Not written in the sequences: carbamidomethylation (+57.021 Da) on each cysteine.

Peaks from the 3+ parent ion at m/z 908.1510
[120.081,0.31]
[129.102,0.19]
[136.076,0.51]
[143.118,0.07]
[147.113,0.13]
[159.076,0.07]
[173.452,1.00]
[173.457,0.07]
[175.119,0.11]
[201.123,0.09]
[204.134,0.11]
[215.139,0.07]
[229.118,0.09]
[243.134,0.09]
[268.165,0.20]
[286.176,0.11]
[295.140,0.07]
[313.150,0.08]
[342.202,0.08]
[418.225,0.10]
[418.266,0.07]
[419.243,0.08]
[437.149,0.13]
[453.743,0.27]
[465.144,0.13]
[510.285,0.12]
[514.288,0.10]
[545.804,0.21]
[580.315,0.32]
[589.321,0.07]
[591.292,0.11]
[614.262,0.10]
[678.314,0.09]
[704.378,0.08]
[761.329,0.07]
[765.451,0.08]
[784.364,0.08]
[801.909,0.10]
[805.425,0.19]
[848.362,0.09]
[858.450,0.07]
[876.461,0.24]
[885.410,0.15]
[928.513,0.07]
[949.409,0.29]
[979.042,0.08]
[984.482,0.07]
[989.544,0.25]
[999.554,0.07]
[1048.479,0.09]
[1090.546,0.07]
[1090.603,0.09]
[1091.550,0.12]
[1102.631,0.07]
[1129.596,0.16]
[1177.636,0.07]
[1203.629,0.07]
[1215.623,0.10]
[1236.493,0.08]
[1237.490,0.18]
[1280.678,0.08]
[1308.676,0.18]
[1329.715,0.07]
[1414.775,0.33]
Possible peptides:
1. ERIDHAIALASMPNTILATLGDMIR 99%
Mods: none; Mass error: +0.2 ppm; Share of listed intensity explained: 40%; Bond coverage: 14 of 24; Protein match: NiFe hydrogenase metallocenter assembly protein HypD (hypD, A0AA86AL46); Organism: Sulfurospirillum multivorans; Order taken from the database: E1-I7, P13-T15, G21-D22, M23-I24
Fragment assignments:
ion	m/z
y13	1414.775
b11-H2O++	580.315
b8++	453.743
y9	989.544
y8	876.461
b10++	545.804
int(LAT-H2O)	268.165
y7	805.425
b12	1308.676
b9++	510.285
int(LAT)	286.176
y5	591.292
y1	175.119
b7++	418.225
b15-H2O++	801.909
b10	1090.603
y3	419.243
int(PNT)	313.150
y6	704.378
a12	1280.678
b11++	589.321
y10	1102.631
y8-H2O	858.450
b11	1177.636
int(PNT-H2O)	295.140

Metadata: Species listed for the study: Sulfurospirillum multivorans and Sulfurospirillum cavolei NBRC 109482. Experimental condition: material: cells; extract: crude extract, short SDS gel cleanup. Cleaved with trypsin. The mass spectrometer used was Orbitrap Fusion, with HCD as the fragmentation method.